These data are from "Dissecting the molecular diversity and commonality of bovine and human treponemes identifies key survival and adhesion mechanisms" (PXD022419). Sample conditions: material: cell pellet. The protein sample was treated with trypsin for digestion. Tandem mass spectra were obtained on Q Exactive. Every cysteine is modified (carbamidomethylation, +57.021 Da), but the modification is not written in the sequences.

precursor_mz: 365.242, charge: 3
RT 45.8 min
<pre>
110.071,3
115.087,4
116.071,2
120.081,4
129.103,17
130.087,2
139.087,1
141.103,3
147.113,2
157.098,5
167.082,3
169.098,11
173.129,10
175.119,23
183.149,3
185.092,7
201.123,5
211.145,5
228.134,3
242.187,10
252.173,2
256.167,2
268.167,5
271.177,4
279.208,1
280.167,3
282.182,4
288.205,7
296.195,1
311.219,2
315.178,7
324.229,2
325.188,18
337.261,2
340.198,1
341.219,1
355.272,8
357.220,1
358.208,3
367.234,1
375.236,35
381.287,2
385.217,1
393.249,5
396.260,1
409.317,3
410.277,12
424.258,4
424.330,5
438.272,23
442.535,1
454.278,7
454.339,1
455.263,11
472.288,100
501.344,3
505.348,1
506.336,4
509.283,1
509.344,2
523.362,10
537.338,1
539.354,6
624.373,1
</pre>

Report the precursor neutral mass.
Take the m/z, subtract 1.00728, multiply what remains by 3, and you get 1092.704 Da.

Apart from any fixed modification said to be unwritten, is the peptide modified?
No, none to report.

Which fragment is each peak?
141.103: int. PA-CO
157.098: int. PS-CO
167.082: int. PS-H2O
169.098: int. PA
173.129: int. SI-CO
175.119: y1
183.149: int. IP-CO
185.092: int. PS
201.123: int. SI
211.145: int. IP
228.134: y4-NH3 2+
242.187: b2
268.167: int. PAV
271.177: y2-NH3
282.182: int. IPA
288.205: y2
337.261: b3-H2O
355.272: b3
358.208: y3-NH3
375.236: y3
410.277: int. KIPA
454.278: y4-H2O
455.263: y4-NH3
472.288: y4
505.348: b5-H2O
506.336: b5-NH3
523.362: b5

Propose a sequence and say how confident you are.
LKIPAVPSIR
Match confidence: confident

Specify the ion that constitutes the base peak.
The m/z 472.288 peak is y4, meaning the last 4 residues (PSIR), charge 1+.

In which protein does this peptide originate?
Redox-sensing transcriptional repressor Rex (rex, A0AAE6ISE7, Treponema phagedenis), residues 4 to 13; it is shared, with other genes numbering 1.